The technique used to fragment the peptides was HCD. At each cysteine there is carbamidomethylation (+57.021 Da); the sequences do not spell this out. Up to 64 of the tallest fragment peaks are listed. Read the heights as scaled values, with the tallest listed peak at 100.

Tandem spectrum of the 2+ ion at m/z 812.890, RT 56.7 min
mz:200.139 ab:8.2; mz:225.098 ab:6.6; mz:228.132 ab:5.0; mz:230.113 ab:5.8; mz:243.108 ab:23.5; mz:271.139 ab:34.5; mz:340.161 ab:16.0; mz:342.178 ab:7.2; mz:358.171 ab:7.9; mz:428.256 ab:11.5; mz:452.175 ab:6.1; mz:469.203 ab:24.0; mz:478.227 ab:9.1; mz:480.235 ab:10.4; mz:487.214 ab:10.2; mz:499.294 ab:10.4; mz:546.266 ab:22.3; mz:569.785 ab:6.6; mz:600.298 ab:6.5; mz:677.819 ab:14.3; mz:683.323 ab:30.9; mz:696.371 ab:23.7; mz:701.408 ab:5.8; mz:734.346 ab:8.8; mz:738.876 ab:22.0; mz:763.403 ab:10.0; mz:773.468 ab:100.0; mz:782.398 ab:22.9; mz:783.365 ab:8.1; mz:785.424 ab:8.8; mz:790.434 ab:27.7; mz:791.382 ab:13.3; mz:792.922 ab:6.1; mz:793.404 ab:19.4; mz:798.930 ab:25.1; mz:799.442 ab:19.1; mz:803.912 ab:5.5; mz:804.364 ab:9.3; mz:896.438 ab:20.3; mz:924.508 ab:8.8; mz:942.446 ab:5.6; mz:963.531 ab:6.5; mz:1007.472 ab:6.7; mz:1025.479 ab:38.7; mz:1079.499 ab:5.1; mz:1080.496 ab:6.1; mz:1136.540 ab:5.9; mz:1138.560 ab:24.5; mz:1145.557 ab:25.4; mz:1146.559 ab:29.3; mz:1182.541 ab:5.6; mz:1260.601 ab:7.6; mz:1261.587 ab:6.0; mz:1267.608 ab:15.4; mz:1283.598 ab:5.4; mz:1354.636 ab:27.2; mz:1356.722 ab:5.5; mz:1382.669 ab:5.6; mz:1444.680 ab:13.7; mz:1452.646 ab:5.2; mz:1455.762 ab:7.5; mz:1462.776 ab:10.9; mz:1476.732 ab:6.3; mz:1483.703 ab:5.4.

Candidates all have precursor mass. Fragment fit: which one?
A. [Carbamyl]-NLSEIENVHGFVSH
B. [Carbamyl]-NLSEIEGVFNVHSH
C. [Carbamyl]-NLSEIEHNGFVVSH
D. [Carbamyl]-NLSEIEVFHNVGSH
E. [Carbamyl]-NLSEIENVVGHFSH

A, i.e. [Carbamyl]-NLSEIENVHGFVSH. Counting the matched b and y ions gives 20 for A, 14 for B, 15 for C, 13 for D and 16 for E.

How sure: high, 99%
Fragment assignments: 243.108 (y2+) | 342.178 (y3+) | 546.266 (y5+) | 683.323 (y6+) | 782.398 (y7+) | 896.438 (y8+) | 1025.479 (y9+) | 1138.560 (y10+) | 569.785 (y10++) | 1267.608 (y11+) | 1354.636 (y12+) | 677.819 (y12++) | 271.139 (b2+) | 358.171 (b3+) | 487.214 (b4+) | 600.298 (b5+) | 942.446 (b8+) | 1136.540 (b10+) | 1283.598 (b11+) | 1382.669 (b12+) | 225.098 (y2-H2O+) | 1007.472 (y9-H2O+) | 340.161 (b3-H2O+) | 469.203 (b4-H2O+)